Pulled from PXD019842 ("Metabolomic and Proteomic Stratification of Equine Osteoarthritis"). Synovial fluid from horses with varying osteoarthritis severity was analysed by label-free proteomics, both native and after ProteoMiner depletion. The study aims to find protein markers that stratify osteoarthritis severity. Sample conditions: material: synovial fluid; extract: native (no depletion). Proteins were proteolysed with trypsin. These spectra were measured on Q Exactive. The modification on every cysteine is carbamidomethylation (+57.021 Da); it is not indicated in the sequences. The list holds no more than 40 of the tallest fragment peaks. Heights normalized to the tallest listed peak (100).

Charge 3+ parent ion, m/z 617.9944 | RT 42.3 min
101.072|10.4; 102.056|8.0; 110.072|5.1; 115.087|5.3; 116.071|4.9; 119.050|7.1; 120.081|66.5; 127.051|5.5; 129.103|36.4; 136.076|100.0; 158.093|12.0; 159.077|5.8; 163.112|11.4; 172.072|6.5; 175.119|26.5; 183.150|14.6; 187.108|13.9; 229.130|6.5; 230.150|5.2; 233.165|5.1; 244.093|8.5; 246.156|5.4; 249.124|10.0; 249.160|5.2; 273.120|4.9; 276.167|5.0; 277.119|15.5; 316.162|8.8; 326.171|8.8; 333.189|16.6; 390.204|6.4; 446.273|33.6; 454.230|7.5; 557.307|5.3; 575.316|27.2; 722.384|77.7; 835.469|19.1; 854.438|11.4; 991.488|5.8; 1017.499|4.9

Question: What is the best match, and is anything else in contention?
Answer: GNTKPIDQYIFELSAR
Probability correct: 99%

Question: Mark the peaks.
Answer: 101.072: immonium Q; 102.056: immonium E; 120.081: immonium F; 136.076: immonium Y; 158.093: y1-NH3+; 159.077: internal SA; 172.072: b2+; 175.119: y1+; 229.130: y2-NH3+; 230.150: internal TK; 244.093: internal DQ; 246.156: y2+; 249.124: internal FE-CO; 273.120: b3+; 277.119: internal FE; 316.162: y3-NH3+; 326.171: internal PID; 333.189: y3+; 390.204: internal IFE; 446.273: y4+; 454.230: internal PIDQ; 557.307: y5-H2O+; 575.316: y5+; 722.384: y6+; 835.469: y7+; 854.438: b8+; 1017.499: b9+

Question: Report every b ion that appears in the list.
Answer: b2, b3, b8 and b9.

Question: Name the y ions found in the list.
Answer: y1, y2, y3, y4, y5, y6 and y7.